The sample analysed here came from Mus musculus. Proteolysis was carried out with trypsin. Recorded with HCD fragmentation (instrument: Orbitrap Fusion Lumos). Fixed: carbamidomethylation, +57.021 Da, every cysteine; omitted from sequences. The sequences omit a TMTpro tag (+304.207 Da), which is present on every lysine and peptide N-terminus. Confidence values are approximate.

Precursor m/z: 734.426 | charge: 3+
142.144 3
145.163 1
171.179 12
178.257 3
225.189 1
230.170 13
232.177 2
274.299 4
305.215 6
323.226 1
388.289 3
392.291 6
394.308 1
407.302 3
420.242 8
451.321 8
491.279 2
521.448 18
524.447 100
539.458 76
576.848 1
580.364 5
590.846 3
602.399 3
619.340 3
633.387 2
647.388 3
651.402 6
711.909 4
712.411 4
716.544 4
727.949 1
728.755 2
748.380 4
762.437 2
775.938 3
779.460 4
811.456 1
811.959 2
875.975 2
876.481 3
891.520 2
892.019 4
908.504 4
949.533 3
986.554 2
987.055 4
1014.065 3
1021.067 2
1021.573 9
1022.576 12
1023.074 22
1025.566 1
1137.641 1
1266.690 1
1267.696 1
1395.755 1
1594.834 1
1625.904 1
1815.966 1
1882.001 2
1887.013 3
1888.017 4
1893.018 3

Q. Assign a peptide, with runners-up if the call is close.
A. DAQEKLEQAEK (99%)

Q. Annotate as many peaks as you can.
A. 451.321 = y_1 +K | 580.364 = y_2 +E | 651.402 = y_3 +A | 779.460 = y_4 +Q | 908.504 = y_5 +E | 891.520 = y_10^2 | 420.242 = b_1 +D | 491.279 = b_2 +A | 619.340 = b_3 +Q | 748.380 = b_4 +E | 590.846 = b_5^2 +K | 647.388 = b_6^2 +L | 711.909 = b_7^2 +E | 775.938 = b_8^2 +Q | 811.456 = b_9^2 +A | 875.975 = b_10^2 +E | 633.387 = y_3-H2O | 762.437 = y_4-NH3 | 728.755 = prec-NH3^3 | 305.215 = whole tag | 712.411 = b_7^2 M+1 | 811.959 = b_9^2 M+1 | 876.481 = b_10^2 M+1 | 892.019 = y_10^2 M+1